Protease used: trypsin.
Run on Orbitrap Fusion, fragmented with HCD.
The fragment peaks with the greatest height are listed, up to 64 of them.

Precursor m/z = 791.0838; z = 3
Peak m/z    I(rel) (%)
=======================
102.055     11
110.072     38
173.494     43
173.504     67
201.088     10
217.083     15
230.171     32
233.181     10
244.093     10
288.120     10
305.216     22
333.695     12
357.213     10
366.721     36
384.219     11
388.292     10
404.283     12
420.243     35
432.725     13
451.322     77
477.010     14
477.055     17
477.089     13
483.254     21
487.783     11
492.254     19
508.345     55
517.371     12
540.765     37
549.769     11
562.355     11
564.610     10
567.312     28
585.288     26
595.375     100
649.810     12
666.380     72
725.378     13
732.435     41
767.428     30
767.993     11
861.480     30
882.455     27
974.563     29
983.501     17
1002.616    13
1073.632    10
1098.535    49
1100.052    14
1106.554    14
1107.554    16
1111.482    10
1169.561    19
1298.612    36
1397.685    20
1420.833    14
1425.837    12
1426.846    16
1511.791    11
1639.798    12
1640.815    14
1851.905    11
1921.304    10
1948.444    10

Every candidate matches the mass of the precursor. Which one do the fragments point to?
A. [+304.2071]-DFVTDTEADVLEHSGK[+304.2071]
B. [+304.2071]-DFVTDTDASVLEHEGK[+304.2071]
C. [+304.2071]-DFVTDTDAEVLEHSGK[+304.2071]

[+304.2071]-DFVTDTDAEVLEHSGK[+304.2071], listed as C.

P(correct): 99%
Explained peaks:
102.06  E immonium
110.07  H immonium
201.09  AE internal
217.08  TD internal
288.12  TDA internal
305.22  cleaved tag
366.72  y4(2+)
420.24  b1
451.32  y1
487.78  y6(2+)
508.35  y2
567.31  b2
595.38  y3
666.38  b3
732.44  y4
767.43  b4
861.48  y5
882.46  b5
974.56  y6
983.50  b6
1073.63  y7
1098.54  b7
1169.56  b8
1298.61  b9
1397.69  b10
1639.80  b12
1640.82  b12 M+1